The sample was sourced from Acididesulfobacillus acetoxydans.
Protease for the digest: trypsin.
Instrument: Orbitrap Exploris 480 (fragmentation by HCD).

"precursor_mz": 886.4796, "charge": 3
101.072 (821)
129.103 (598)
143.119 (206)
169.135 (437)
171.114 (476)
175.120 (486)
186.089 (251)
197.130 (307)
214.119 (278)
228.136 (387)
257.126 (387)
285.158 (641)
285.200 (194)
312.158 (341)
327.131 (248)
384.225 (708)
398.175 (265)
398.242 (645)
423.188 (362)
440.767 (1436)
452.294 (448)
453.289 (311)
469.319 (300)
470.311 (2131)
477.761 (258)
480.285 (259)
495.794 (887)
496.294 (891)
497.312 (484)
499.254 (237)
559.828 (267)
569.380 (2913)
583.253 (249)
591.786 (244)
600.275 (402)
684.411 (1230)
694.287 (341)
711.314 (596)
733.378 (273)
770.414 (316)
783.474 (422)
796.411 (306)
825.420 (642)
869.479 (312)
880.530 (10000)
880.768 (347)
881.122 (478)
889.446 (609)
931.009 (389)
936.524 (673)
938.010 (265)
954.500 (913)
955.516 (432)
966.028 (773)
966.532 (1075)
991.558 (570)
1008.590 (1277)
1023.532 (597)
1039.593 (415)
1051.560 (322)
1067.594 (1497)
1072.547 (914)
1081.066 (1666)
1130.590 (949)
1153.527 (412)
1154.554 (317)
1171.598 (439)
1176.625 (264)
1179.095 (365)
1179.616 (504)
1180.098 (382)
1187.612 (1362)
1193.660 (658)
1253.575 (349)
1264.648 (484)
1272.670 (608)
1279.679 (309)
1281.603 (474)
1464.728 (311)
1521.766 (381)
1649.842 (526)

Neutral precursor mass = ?
The m/z less the proton mass (1.00728), all multiplied by 3, is 2656.417 Da.

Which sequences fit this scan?
IGINVDDARIPDNAGQQPVDVPVVR [0.99]

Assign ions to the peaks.
Q immonium: 101.07
a2: 143.12
PV-CO internal: 169.14
b2: 171.11
y1: 175.12
NA internal: 186.09
PV internal: 197.13
NV internal: 214.12
IN internal: 228.14
QQ internal: 257.13
GIN internal: 285.16
PVD internal: 312.16
PDN internal: 327.13
GINV internal: 384.23
b4: 398.24
y8^2: 440.77
y4-NH3: 453.29
a5: 469.32
y4: 470.31
b9^2: 477.76
b5-NH3: 480.29
y9-H2O^2: 495.79
y9-NH3^2: 496.29
b5: 497.31
y10-H2O^2: 559.83
y5: 569.38
PDNAGQ internal: 583.25
y6: 684.41
y7: 783.47
b16^2: 825.42
y8: 880.53
b17^2: 889.45
b9: 954.50
y18^2: 966.03
y18^2 13C: 966.53
y9-NH3: 991.56
y9: 1008.59
y19^2: 1023.53
a10: 1039.59
b10: 1067.59
y20-NH3^2: 1072.55
y20^2: 1081.07
y21^2: 1130.59
y11-NH3: 1176.63
y22-NH3^2: 1179.10
y22^2: 1187.61
y11: 1193.66
y24^2: 1272.67
b12: 1279.68
b14: 1464.73
b15: 1521.77
b16: 1649.84

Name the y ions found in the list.
y1, y4, y5, y6, y7, y8, y9, y11, y18, y19, y20, y21, y22 and y24.

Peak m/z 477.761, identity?
m/z 477.761 is b9^2: the first 9 residues (IGINVDDAR), charge 2+.